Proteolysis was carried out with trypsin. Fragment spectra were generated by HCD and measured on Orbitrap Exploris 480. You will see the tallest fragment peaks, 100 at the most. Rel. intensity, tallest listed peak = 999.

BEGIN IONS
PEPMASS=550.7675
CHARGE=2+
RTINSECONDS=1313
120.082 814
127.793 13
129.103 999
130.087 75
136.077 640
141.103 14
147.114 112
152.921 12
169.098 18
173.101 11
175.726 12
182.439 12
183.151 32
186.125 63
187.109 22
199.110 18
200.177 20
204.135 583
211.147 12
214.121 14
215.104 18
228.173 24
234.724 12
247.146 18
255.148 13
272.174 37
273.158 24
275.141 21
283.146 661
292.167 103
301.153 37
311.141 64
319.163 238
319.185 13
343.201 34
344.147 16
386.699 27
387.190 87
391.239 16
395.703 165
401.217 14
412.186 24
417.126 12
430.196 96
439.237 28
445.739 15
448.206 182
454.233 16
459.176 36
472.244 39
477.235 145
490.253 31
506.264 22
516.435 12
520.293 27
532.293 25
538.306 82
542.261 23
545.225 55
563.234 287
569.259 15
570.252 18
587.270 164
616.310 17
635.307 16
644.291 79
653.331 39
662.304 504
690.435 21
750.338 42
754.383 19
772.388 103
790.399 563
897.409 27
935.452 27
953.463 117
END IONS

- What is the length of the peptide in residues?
  Residues: 9.

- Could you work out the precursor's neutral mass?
  The calculation (m/z − 1.00728) × 2 returns 1099.520 Da.

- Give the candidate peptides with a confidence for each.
  #1 FYKVDEN(+0.98)GK (confidence 99%)

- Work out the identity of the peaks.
  120.08	F immonium
129.10	y1-H2O
130.09	y1-NH3
136.08	Y immonium
147.11	y1
186.13	y2-H2O
187.11	y2-NH3
200.18	int(KV-CO)
204.14	y2
215.10	int(VD)
228.17	int(KV)
283.15	a2
292.17	int(YK)
301.15	y3-H2O
311.14	b2
319.16	y3
343.20	int(KVD)
344.15	int(VDE)
386.70	y7-H2O++
387.19	y7-NH3++
391.24	int(YKV)
395.70	y7++
417.13	int(DEN(+0.98)G)
430.20	y4-H2O
439.24	b3
448.21	y4
459.18	int(VDEN(+0.98))
472.24	int(KVDE)
477.24	y8++
506.26	int(YKVD)
520.29	b4-H2O
538.31	b4
542.26	precursor-NH3++
545.23	y5-H2O
563.23	y5
644.29	y6-H2O
653.33	b5
662.30	y6
772.39	y7-H2O
790.40	y7
897.41	b7
935.45	y8-H2O
953.46	y8

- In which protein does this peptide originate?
  Ubiquitin-ribosomal protein eS31 fusion protein (LOC113500265, A0A7E5W8H3), residues 105 to 113 (shared; other genes: 1).